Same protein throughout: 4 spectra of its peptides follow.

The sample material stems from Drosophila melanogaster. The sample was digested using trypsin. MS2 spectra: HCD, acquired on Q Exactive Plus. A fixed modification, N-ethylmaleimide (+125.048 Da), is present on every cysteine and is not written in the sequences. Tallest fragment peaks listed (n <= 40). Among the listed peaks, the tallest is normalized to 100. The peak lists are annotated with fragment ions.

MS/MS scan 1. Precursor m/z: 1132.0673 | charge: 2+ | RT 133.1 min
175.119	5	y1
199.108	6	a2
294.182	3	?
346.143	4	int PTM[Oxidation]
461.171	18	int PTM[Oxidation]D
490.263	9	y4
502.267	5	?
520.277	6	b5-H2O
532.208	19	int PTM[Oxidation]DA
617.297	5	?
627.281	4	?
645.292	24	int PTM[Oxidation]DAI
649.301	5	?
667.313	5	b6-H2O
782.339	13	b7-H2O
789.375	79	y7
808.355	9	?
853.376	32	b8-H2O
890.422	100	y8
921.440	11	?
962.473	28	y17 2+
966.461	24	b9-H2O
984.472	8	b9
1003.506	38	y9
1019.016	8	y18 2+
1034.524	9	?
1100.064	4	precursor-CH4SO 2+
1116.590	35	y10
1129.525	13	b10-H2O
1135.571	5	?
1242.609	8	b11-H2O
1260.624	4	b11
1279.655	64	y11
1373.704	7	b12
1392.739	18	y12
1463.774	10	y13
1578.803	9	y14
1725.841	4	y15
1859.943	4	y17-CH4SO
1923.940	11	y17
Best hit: EPLPTM[Oxidation]DAIYLITPSDESVR [confident]

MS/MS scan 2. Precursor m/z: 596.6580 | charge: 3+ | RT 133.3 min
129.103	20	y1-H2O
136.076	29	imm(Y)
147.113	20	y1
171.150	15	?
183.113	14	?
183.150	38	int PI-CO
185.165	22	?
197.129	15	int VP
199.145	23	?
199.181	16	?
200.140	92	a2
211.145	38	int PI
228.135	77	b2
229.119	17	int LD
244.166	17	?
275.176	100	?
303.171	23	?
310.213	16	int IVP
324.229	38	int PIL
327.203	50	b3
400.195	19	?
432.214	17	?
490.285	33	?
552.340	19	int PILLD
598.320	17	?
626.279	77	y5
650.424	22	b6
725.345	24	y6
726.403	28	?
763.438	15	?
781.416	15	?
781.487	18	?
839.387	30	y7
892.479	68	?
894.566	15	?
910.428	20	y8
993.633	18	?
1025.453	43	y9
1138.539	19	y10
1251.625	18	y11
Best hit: NIVPILLDANVSNYDK [confident]

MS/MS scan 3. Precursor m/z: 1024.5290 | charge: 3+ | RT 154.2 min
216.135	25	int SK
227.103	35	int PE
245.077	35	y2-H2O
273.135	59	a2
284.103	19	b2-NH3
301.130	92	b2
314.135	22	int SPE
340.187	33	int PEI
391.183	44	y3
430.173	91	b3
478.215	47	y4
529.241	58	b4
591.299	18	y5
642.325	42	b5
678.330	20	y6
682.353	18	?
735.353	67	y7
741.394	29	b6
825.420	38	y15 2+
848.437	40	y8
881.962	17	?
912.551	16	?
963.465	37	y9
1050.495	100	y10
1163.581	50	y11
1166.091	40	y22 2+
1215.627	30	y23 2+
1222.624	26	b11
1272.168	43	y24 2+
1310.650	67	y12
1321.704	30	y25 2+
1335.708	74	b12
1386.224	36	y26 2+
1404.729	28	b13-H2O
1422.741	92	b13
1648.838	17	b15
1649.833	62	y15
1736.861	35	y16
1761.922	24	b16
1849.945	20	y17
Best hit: NWEVLVGSSHILSPEIFLSDLGSLSKED [confident]

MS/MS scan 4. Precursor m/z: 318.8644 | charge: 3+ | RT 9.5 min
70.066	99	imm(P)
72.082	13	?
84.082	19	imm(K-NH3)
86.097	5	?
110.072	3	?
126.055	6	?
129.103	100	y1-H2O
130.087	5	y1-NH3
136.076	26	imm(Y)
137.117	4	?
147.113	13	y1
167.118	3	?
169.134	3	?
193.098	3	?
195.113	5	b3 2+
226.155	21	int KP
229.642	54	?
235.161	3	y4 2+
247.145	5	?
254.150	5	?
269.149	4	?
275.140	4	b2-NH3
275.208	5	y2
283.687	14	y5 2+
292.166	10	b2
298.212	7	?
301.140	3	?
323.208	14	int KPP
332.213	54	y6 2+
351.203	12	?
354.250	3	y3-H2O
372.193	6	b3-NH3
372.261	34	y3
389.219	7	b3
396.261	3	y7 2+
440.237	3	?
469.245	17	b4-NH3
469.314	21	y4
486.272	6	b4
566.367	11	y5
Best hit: YKPPPPKK [confident]

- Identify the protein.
  Protein ROP (Rop, Q07327).

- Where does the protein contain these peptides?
  YKPPPPKK (18-25), EPLPTMDAIYLITPSDESVR (77-96), NIVPILLDANVSNYDK (398-413), NWEVLVGSSHILSPEIFLSDLGSLSKED (570-597).

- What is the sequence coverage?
  12% of the protein: 72 of 597 residues.